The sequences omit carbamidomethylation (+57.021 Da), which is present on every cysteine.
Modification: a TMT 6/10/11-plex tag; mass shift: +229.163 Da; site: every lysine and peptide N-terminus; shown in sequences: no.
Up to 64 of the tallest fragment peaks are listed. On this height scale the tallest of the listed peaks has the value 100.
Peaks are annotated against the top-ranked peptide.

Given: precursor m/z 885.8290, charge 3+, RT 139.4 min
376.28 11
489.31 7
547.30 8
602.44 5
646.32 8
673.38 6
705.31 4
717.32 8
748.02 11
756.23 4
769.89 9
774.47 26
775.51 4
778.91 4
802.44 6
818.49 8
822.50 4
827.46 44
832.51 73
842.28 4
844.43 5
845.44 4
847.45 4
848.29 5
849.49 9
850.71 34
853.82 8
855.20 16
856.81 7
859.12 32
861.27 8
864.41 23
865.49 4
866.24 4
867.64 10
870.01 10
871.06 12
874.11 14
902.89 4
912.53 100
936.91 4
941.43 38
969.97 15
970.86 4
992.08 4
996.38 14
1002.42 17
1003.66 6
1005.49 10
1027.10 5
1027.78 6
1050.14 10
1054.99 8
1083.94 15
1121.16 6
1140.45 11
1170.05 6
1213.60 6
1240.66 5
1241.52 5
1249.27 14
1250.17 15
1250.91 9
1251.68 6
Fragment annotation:
m/z 376.28: y(1)+
m/z 489.31: y(2)+
m/z 602.44: y(3)+
m/z 673.38: y(4)+
m/z 774.47: y(5)+
m/z 1002.42: y(7)+
m/z 802.44: y(10)++
m/z 912.53: y(12)++
m/z 969.97: y(13)++
m/z 1005.49: y(14)++
m/z 1054.99: y(15)++
m/z 1170.05: y(17)++
m/z 547.30: b(3)+
m/z 646.32: b(4)+
m/z 717.32: b(5)+
m/z 832.51: b(6)+
m/z 705.31: b(9)++
m/z 769.89: b(10)++
m/z 827.46: b(11)++
m/z 941.43: b(13)++
m/z 992.08: b(14)++
m/z 1027.78: b(15)++
m/z 1083.94: b(16)++
m/z 1140.45: b(17)++
m/z 775.51: y(5)+ M+1
Peptide: STEVAN(deam)GYKEDIDTALLK
Confidence: high
Bonds covered: 14 of 17 | Protein: Transforming growth factor-beta receptor-associated protein 1 (TGFBRAP1, Q8WUH2) | Organism: Homo sapiens | Order not fixed by the main ion series: T2-E3, G7-Y8, I12-D13

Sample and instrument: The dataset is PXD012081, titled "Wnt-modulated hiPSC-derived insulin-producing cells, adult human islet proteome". This one is from Homo sapiens. The digestion used trypsin. Tandem mass spectra were obtained on Orbitrap Fusion by means of CID fragmentation. Fragment masses are of low resolution, good to about 0.5 m/z.